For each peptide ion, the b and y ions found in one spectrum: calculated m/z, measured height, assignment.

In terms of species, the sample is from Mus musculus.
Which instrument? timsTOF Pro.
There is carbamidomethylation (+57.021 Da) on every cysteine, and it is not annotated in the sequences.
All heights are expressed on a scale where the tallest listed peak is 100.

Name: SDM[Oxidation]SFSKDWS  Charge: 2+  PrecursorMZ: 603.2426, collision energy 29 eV
350.102  86% <b3>
437.134  99% <b4>
535.251  72% <y4>
584.202  20% <b5>
622.283  100% <y5>
671.234  41% <b6>
769.352  83% <y6>
799.329  46% <b7>
856.384  80% <y7>
914.356  99% <b8>
1003.419  37% <y8>
1100.435  53% <b9>

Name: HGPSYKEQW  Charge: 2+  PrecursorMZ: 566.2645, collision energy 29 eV
333.156  27% <y2>
379.172  45% <b4>
462.198  26% <y3>
542.236  44% <b5>
590.293  44% <y4>
670.331  78% <b6>
753.357  39% <y5>
799.373  88% <b7>
840.389  21% <y6>
927.432  45% <b8>
937.441  100% <y7>
994.463  82% <y8>

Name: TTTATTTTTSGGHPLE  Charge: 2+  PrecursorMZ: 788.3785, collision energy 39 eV
304.150  96% <b3>
375.187  53% <b4>
476.235  70% <b5>
552.278  62% <y5>
609.299  51% <y6>
678.330  82% <b7>
696.331  63% <y7>
779.378  84% <b8>
797.379  96% <y8>
898.427  12% <y9>
999.474  100% <y10>
1100.522  51% <y11>

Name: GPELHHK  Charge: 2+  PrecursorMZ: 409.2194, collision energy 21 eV
397.208  30% <b4>
421.231  55% <y3>
534.267  55% <b5>
534.315  60% <y4>
663.357  100% <y5>
671.326  86% <b6>
760.410  10% <y6>

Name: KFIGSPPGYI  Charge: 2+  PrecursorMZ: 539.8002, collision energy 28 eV
295.165  100% <y2>
389.255  46% <b3>
446.276  49% <b4>
449.239  50% <y4>
533.308  60% <b5>
546.292  80% <y5>
630.361  44% <b6>
784.435  85% <b8>
803.430  41% <y8>
947.499  56% <b9>

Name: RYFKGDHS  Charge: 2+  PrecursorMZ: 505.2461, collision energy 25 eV
358.136  53% <y3>
415.157  60% <y4>
467.240  59% <b3>
543.252  62% <y5>
595.335  87% <b4>
652.357  84% <b5>
690.321  50% <y6>
767.383  100% <b6>
853.384  33% <y7>